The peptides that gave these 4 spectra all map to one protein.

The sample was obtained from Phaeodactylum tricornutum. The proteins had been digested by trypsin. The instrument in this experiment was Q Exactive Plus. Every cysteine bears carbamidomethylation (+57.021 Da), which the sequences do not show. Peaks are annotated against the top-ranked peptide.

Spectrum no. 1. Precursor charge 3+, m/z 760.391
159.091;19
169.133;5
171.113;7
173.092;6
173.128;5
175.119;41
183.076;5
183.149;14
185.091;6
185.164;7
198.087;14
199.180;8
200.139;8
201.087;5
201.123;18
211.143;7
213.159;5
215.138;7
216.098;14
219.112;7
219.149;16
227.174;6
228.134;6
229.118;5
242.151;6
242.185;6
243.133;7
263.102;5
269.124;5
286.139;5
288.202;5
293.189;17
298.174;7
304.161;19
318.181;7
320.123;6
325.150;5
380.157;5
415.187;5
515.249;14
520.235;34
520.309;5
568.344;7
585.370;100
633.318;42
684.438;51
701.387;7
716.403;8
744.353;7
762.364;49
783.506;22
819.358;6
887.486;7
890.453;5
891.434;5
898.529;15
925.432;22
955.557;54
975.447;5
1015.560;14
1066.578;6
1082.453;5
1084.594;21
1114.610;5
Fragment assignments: 175.12 [y1]; 288.20 [y2]; 585.37 [y5]; 293.19 [y5++]; 684.44 [y6]; 783.51 [y7]; 898.53 [y8]; 955.56 [y9]; 1084.59 [y10]; 201.09 [b2]; 515.25 [b5]; 568.34 [y5-NH3]; 1066.58 [y10-H2O]; 183.08 [b2-H2O]; 173.09 [a2]; 171.11 [int GL]; 173.13 [int SL-CO]; 185.09 [int PS]; 198.09 [int SQ-H2O]; 199.18 [int LL-CO]; 200.14 [int QV-CO]; 201.12 [int SL]; 215.14 [int LE-CO]; 216.10 [int SQ]; 227.17 [int LL]; 228.13 [int QV]; 243.13 [int LE]; 263.10 [int FD]; 286.14 [int DGL]; 298.17 [int PSL]; 320.12 [int FDG]
ID: EASQVFTFDGLEGDVVPSLLR, probability 99%

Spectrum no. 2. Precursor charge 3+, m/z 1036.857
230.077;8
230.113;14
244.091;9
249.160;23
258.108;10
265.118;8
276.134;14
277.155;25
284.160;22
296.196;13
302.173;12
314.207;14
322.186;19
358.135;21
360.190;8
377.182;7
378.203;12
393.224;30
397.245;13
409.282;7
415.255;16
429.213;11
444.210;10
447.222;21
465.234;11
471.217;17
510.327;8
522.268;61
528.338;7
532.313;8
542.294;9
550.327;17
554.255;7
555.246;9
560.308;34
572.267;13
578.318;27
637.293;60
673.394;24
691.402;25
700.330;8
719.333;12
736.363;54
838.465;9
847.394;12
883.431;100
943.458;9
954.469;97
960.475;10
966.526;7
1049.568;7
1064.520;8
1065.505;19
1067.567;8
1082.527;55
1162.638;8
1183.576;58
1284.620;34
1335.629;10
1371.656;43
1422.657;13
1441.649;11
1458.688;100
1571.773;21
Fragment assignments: 322.19 [y2]; 393.22 [y3]; 522.27 [y4]; 637.29 [y5]; 736.36 [y6]; 883.43 [y7]; 954.47 [y8]; 1082.53 [y9]; 1183.58 [y10]; 1284.62 [y11]; 1371.66 [y12]; 1458.69 [y13]; 1571.77 [y14]; 277.16 [b2]; 378.20 [b3]; 465.23 [b4]; 578.32 [b5]; 691.40 [b6]; 838.47 [b7]; 966.53 [b8]; 719.33 [y6-NH3]; 1064.52 [y9-H2O]; 1065.51 [y9-NH3]; 1441.65 [y13-NH3]; 360.19 [b3-H2O]; 447.22 [b4-H2O]; 560.31 [b5-H2O]; 673.39 [b6-H2O]; 1049.57 [b9-H2O]; 249.16 [a2]; 550.33 [a5]; 230.08 [int ND]; 230.11 [int QT]; 244.09 [int DQ]; 265.12 [int YT]; 276.13 [int FQ]; 284.16 [int TSL-H2O]; 296.20 [int SLI-H2O]; 302.17 [int TSL]; 314.21 [int SLI]; 358.14 [int NDQ]; 377.18 [int FQT]; 415.26 [int TSLI]; 444.21 [int TLND]; 471.22 [int LNDQ]
ID: LYTSLIFQTLNDQISSTTQAFVDEAFR, probability 99%

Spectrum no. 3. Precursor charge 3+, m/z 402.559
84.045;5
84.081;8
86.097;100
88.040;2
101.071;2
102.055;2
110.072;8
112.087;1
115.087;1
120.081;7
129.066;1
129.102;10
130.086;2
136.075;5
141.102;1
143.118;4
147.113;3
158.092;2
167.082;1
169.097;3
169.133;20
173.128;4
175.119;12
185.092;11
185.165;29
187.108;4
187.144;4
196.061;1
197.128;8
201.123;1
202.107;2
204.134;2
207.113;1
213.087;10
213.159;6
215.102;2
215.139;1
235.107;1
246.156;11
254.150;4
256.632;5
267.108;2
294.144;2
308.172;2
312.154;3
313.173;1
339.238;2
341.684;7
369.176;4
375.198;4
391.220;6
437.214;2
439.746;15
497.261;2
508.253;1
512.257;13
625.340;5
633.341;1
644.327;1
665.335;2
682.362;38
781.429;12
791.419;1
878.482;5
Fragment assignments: 175.12 [y1]; 246.16 [y2]; 375.20 [y3]; 512.26 [y4]; 256.63 [y4++]; 625.34 [y5]; 313.17 [y5++]; 682.36 [y6]; 341.68 [y6++]; 781.43 [y7]; 391.22 [y7++]; 878.48 [y8]; 439.75 [y8++]; 497.26 [y9++]; 213.16 [b2]; 158.09 [y1-NH3]; 665.34 [y6-NH3]; 185.17 [a2]; 169.13 [int PV-CO]; 185.09 [int DP-CO]; 187.11 [int VD-CO]; 197.13 [int PV]; 213.09 [int DP]; 215.10 [int VD]; 254.15 [int PVG]; 267.11 [int HE]; 308.17 [int GLH]; 312.15 [int VDP]; 369.18 [int DPVG]; 437.21 [int GLHE]; 84.05 [E-H2O immonium]; 86.10 [L/I immonium]; 88.04 [D immonium]; 102.06 [E immonium]; 110.07 [H immonium]; 112.09 [R-NH3 immonium]
ID: IVDPVGLHEAR, probability 99%

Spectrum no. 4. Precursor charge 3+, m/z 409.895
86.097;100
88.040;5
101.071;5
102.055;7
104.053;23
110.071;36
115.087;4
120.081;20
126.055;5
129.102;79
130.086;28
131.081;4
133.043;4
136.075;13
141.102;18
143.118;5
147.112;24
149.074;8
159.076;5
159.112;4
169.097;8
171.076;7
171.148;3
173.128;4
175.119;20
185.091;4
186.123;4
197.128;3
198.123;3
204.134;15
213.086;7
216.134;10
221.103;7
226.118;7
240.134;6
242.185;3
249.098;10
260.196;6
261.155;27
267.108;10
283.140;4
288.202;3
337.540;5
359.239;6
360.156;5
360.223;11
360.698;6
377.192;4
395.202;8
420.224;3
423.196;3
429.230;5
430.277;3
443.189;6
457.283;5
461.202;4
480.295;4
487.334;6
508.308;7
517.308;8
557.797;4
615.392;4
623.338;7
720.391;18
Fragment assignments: 147.11 [y1]; 260.20 [y2]; 508.31 [y4]; 623.34 [y5]; 720.39 [y6]; 360.70 [y6++]; 429.23 [y7++]; 557.80 [y9++]; 242.19 [b2]; 129.10 [y1-H2O]; 130.09 [y1-NH3]; 420.22 [y7-H2O++]; 360.16 [int PDF]; 377.19 [int KEH-H2O]; 395.20 [int KEH]; 461.20 [int PDFT]; 86.10 [L/I immonium]; 88.04 [D immonium]; 102.06 [E immonium]; 110.07 [H immonium]; 120.08 [F immonium]
ID: LKEHPDFTLK, probability 99%

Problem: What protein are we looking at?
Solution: Aminopeptidase N (PTTT1_LOCUS22163, A0A8J9S8T6).

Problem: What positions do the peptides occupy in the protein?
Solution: EASQVFTFDGLEGDVVPSLLR (202-222), LYTSLIFQTLNDQISSTTQAFVDEAFR (262-288), IVDPVGLHEAR (319-329), LKEHPDFTLK (469-478).

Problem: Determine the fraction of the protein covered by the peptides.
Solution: They cover 12% of the protein, 69 of its 570 residues.